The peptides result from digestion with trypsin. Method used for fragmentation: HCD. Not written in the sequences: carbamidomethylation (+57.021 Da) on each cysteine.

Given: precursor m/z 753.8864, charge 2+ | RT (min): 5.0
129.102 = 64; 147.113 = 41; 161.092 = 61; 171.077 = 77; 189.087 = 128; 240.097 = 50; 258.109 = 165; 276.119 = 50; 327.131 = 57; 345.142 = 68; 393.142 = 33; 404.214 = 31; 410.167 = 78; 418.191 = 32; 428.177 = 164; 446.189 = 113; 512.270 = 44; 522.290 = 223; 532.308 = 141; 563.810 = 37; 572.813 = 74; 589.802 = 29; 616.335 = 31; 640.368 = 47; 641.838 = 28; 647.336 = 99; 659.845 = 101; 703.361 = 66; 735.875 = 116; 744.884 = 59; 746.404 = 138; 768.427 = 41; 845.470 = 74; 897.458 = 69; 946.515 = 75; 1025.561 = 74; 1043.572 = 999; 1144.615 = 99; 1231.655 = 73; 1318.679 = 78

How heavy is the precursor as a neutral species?
1505.758 Da, found by subtracting 1.00728 from the m/z and multiplying the difference by 2.

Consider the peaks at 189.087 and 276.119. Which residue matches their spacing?
Taking the difference yields 87.032, in agreement with serine (S), residue mass 87.032.

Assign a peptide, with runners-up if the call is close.
TSSSTPTVVDKQEK
Estimated probability: 0.99

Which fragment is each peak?
y1+ at 147.113 | y3+ at 404.214 | y4+ at 532.308 | y5+ at 647.336 | y6+ at 746.404 | y7+ at 845.470 | y8+ at 946.515 | y9+ at 1043.572 | y9++ at 522.290 | y10+ at 1144.615 | y10++ at 572.813 | y11+ at 1231.655 | y11++ at 616.335 | y12+ at 1318.679 | y12++ at 659.845 | y13++ at 703.361 | b2+ at 189.087 | b3+ at 276.119 | y1-H2O+ at 129.102 | y9-H2O+ at 1025.561 | y10-H2O++ at 563.810 | b2-H2O+ at 171.077 | b3-H2O+ at 258.109 | b4-H2O+ at 345.142 | b5-H2O+ at 446.189 | a2+ at 161.092 | prec-H2O++ at 744.884 | int(PTVVD) at 512.270 | int(PTVVDK) at 640.368

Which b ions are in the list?
b2 and b3.

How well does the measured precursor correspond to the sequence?
Computed m/z 753.8859, giving +0.6 ppm error.

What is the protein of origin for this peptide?
NADH dehydrogenase [ubiquinone] iron-sulfur protein 4, mitochondrial (NDUFS4, A0A2B4RCT3), residues 35 to 48.